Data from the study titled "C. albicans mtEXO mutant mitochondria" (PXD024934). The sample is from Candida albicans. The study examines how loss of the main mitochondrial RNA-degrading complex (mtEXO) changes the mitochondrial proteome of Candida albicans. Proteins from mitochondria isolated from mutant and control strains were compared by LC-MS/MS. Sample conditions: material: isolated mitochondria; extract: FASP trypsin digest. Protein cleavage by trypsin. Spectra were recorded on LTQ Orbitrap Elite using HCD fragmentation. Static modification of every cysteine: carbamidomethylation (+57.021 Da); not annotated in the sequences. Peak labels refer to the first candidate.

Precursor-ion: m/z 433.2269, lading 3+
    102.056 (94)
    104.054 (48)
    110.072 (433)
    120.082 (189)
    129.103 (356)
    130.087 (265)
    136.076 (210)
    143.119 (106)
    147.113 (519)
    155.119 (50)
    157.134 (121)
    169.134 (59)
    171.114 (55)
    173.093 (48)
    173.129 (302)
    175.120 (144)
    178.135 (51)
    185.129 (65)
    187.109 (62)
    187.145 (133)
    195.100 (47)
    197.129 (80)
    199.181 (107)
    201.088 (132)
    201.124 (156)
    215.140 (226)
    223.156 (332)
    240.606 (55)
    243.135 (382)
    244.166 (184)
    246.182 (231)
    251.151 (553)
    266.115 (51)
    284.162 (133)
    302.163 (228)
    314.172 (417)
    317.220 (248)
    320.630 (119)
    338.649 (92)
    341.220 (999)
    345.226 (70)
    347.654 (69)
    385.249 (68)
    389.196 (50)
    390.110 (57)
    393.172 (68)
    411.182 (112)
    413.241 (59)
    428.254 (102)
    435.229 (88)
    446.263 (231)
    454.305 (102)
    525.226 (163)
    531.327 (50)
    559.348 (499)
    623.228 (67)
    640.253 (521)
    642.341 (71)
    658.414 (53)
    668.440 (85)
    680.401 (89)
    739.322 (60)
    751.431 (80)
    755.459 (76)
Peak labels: 102.06 immonium E, 110.07 immonium H, 129.10 y1-H2O, 130.09 y1-NH3, 143.12 int. AV-CO, 147.11 y1, 171.11 int. AV, 173.09 int. EA-CO, 201.09 int. EA, 215.14 int. LE-CO, 223.16 a2, 243.14 int. LE, 246.18 y2, 251.15 b2, 314.17 int. LEA, 317.22 y3, 320.63 b5(2+), 390.11 int. CND, 393.17 b3-H2O, 411.18 b3, 413.24 int. VLEA, 428.25 y4-H2O, 446.26 y4, 525.23 b4, 559.35 y5, 623.23 b5-NH3, 640.25 b5, 658.41 y6, 739.32 b6
Shortlist:
1) HLCNDVLEAVK (99%)
Mods: only the fixed ones
Molecular formula: C55H92N16O18S
Precursor error: +7.1 ppm
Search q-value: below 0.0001
Precursor neutral mass: 1296.659 Da